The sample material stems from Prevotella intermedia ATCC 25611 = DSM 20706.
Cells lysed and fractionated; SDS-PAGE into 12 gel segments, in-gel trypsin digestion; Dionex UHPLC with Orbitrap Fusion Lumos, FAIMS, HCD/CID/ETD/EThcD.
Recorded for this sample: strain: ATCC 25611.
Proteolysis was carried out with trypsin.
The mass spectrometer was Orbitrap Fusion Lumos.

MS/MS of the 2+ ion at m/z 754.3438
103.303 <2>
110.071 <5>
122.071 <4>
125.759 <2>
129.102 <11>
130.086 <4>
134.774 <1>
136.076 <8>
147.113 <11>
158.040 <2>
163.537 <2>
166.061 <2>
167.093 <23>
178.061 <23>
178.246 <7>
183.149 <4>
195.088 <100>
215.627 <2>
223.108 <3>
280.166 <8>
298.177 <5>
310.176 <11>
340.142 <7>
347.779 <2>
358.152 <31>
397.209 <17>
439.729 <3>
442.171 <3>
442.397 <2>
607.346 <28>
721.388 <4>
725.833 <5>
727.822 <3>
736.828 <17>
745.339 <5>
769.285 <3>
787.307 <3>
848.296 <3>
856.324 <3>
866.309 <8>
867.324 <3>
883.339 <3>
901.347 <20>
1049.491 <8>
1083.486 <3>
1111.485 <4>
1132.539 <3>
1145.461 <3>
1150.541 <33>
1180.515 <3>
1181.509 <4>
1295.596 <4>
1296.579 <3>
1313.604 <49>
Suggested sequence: GHYTN[-17.0265]SGSNPLSYK (confidence 0.70)
Identified fragments: 147.113 [y(1)], 310.176 [y(2)], 397.209 [y(3)], 607.346 [y(5)], 721.388 [y(6)], 1049.491 [y(10)], 1150.541 [y(11)], 1313.604 [y(12)], 725.833 [y(13)²⁺], 195.088 [b(2)], 358.152 [b(3)], 787.307 [b(8)], 901.347 [b(9)], 1111.485 [b(11)], 129.102 [y(1)-H2O], 130.086 [y(1)-NH3], 1132.539 [y(11)-H2O], 1295.596 [y(12)-H2O], 1296.579 [y(12)-NH3], 340.142 [b(3)-H2O], 769.285 [b(8)-H2O], 883.339 [b(9)-H2O], 442.171 [b(9)-H2O²⁺], 1180.515 [b(12)-H2O], 167.093 [a(2)], 1083.486 [a(11)], 745.339 [precursor-H2O²⁺], 280.166 [int. PLS-H2O], 298.177 [int. PLS], 110.071 [imm. H], 136.076 [imm. Y], 1181.509 [b(12)-H2O 13C]